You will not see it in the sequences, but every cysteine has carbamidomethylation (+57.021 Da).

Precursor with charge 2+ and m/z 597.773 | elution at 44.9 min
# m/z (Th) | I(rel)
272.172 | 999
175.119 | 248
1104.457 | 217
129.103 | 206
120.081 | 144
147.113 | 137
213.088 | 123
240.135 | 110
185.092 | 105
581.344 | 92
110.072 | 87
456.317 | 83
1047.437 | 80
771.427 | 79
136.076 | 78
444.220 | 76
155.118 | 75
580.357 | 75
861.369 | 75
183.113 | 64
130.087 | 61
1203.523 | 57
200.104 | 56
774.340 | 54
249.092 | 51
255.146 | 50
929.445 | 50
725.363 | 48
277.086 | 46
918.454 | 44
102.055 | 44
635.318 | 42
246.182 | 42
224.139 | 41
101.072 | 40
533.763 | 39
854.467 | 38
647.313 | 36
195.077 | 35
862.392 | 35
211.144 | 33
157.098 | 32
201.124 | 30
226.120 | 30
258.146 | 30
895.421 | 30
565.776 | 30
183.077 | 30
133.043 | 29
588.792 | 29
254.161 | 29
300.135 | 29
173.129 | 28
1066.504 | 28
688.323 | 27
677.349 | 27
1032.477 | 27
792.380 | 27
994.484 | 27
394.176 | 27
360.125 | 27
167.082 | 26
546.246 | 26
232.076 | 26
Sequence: M(ox)EM(ox)GEEPLVK (probable)
Mods: oxidation on M1 and oxidation on M3
Elemental formula: C49H83N11O19S2
Calculated mass: 1193.5308 Da
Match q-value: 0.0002
Stretches of unproven order: M1-E2, G4-E6, P7-L8
Annotation:
m/z 147.113: y1
m/z 246.182: y2
m/z 456.317: y4
m/z 771.427: y7
m/z 918.454: y8
m/z 277.086: b2
m/z 129.103: y1-H2O
m/z 130.087: y1-NH3
m/z 854.467: y8-CH4SO
m/z 213.088: b2-CH4SO
m/z 360.125: b3-CH4SO
m/z 249.092: a2
m/z 565.776: prec-CH4SO^2
m/z 102.055: immonium E

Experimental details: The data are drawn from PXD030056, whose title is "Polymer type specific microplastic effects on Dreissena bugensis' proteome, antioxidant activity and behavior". Organism of origin: Dreissena rostriformis bugensis. Digestive gland lysed in urea/thiourea/CHAPS buffer, sonicated, reduced, alkylated and trypsin-digested in solution; nano-LC on PepMap C18 (50 cm) with 170 min gradient; Q Exactive HF-X data-dependent acquisition, top 15. The sample: material: digestive gland. Peptides were produced with trypsin as the protease. The mass spectrometer was Q Exactive HF-X.